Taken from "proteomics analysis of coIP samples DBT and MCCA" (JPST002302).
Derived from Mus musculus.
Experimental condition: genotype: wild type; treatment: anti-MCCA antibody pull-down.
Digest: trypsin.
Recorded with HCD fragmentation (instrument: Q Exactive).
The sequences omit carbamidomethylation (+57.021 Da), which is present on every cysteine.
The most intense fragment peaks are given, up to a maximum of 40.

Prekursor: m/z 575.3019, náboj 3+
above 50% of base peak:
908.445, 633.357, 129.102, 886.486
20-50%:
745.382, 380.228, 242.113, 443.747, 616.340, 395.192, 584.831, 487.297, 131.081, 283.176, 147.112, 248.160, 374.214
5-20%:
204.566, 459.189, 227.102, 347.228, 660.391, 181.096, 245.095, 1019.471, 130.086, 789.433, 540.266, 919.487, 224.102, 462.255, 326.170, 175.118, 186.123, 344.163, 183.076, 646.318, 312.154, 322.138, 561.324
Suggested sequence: M[Oxidation]PVDPPGKPEVVDVTK
Conf.: secure
Could also be: n/a
Modified residues: oxidation on M1 | Error: -1.4 ppm | Intensity explained: 60% | Source protein: Titin (Ttn, A2ASS6) | Residues: 20977-20992 | Taxon: Mus musculus | Order taken from the database: M1-P2, P6-K8
Peak labels:
147.112 → y1 +K
248.160 → y2 +T
347.228 → y3 +V
462.255 → y4 +D
561.324 → y5 +V
660.391 → y6 +V
789.433 → y7 +E
886.486 → y8 +P
443.747 → y8++
584.831 → y11++ +PGK
633.357 → y12++ +P
245.095 → b2 +M[Oxidation]P
344.163 → b3 +V
459.189 → b4 +D
129.102 → y1-H2O
130.086 → y1-NH3
181.096 → b2-CH4SO
395.192 → b4-CH4SO
646.318 → b7-CH4SO
283.176 → PGK internal
312.154 → PVD internal
326.170 → PEV internal
380.228 → PPGK internal
540.266 → PEVVD internal